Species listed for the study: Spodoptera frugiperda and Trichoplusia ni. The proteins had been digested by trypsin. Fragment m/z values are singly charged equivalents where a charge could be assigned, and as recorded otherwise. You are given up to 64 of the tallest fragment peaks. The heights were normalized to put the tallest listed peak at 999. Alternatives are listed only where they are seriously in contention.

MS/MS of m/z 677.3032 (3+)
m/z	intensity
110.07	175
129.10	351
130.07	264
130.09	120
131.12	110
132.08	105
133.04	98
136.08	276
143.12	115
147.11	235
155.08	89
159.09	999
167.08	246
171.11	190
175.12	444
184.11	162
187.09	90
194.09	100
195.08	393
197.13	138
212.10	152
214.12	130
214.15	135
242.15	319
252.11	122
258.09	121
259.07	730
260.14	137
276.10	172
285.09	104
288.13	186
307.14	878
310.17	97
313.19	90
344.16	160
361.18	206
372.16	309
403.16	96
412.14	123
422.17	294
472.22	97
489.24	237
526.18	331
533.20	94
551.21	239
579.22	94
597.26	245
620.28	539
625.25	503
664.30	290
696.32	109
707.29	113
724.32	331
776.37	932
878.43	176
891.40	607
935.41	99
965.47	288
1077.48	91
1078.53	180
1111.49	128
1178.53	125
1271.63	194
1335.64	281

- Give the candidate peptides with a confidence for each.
  NC[Carbamidomethyl]HNVVQTWDGVMQGER
P(correct): 0.99
Competing matches: none close

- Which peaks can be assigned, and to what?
  110.07 [Imm-H], 133.04 [Imm-C(cam)], 159.09 [Imm-W], 175.12 [y1], 214.12 [internal-NV], 252.11 [internal-HN], 260.14 [internal-TW-CO], 288.13 [internal-TW], 313.19 [internal-NVV], 361.18 [y3], 403.16 [internal-TWD], 412.14 [b3], 472.22 [y4-NH3], 489.24 [y4], 526.18 [b4], 597.26 [a5], 620.28 [y5], 625.25 [b5], 696.32 [a6], 707.29 [b6-NH3], 724.32 [b6], 776.37 [y7], 891.40 [y8], 935.41 [b8-H2O], 1077.48 [y9], 1178.53 [y10]

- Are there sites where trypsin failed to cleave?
  No missed sites.